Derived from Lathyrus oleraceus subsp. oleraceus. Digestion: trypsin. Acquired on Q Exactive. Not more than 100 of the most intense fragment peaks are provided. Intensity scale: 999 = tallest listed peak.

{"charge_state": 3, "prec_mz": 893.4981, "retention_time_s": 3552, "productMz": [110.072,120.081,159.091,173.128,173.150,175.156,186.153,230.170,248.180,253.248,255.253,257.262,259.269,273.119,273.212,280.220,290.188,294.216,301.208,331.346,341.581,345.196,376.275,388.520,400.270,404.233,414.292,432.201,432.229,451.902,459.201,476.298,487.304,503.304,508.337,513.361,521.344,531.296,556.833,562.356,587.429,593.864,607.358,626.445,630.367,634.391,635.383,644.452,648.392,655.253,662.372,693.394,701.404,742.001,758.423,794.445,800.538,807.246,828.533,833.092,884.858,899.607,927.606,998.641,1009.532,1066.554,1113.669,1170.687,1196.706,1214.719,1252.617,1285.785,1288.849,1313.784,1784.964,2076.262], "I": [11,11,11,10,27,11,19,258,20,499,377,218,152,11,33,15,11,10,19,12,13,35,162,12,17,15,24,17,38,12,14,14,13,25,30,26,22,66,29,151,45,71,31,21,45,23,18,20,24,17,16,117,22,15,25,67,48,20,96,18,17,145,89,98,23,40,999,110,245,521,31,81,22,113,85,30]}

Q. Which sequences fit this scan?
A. [TMT6plex]-K[TMT6plex]GPSVADTVIGEGNTTMWK[TMT6plex]
Conf.: 0.99

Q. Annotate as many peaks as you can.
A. b7 = 1113.669; b8 = 1214.719; intact tag = 230.170; b8-H2O = 1196.706; y1 = 376.275; y2 = 562.356; a5 = 899.607; y3 = 693.394; b9 = 1313.784; b6 = 998.641; b4 = 828.533; b5 = 927.606; a9 = 1285.785; y4 = 794.445; a4 = 800.538; b1 = 587.429; y7 = 1066.554; y9 = 1252.617; b9-H2O++ = 648.392; y6 = 1009.532; b2-H2O = 626.445; b2 = 644.452; int(GNT) = 273.119; imm W = 159.091; b1++ = 294.216

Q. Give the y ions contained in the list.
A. y1, y2, y3, y4, y6, y7 and y9.

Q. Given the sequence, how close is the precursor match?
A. Since the calculated m/z is 893.4979, the error works out to +0.3 ppm.

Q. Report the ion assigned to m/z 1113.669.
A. The ion b7 gives the peak at m/z 1113.669; it corresponds to the first 7 residues (KGPSVAD), charge 1+.